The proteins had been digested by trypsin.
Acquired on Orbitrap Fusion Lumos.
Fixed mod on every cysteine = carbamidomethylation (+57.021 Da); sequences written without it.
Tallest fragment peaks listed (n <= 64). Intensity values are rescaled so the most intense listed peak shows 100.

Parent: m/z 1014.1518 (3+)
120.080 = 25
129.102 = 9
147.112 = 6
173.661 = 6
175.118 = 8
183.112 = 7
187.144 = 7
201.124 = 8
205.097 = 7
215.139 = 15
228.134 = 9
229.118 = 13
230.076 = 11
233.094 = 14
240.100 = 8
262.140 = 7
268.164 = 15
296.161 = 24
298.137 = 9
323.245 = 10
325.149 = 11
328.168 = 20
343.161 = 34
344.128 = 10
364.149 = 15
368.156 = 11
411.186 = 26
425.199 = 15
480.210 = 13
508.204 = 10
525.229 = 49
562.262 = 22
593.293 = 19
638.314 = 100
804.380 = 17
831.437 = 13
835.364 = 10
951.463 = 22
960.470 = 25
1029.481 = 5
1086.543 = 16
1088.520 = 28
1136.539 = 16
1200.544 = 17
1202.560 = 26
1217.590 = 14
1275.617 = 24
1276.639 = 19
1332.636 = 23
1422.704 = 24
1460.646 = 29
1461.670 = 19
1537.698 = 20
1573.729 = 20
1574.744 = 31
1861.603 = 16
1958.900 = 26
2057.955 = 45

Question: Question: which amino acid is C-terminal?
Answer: Lysine [K].

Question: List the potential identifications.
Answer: (-17.03)-QAIDNIMTIVEQQLEDQHFLEHYDK
Certainty: confident, 99%

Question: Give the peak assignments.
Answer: 120.080 imm F, 129.102 y1-H2O, 147.112 y1, 187.144 TI-CO internal, 201.124 ID-CO internal, 215.139 TI internal, 228.134 NI internal, 229.118 ID internal, 230.076 DN internal, 233.094 MT internal, 262.140 y2, 268.164 a3, 296.161 b3, 343.161 IDN internal, 411.186 b4, 425.199 y3, 508.204 b5-NH3, 525.229 b5, 562.262 y4, 638.314 b6, 804.380 y6, 951.463 y7, 1029.481 y16(2+), 1088.520 y8, 1136.539 y18(2+), 1460.646 y11, 1573.729 y12, 1574.744 y12 isotope, 1958.900 y15, 2057.955 y16

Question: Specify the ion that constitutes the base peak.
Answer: Ion: b6. m/z: 638.314. Corresponds to the first 6 residues (QAIDNI), charge 1+.

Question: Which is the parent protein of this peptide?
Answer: Uncharacterized protein (GAY51_05125, A0A6A9GT12), residues 57 to 81; it is shared, with other genes numbering 1.

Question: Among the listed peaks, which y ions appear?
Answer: y1, y2, y3, y4, y6, y7, y8, y11, y12, y15, y16 and y18.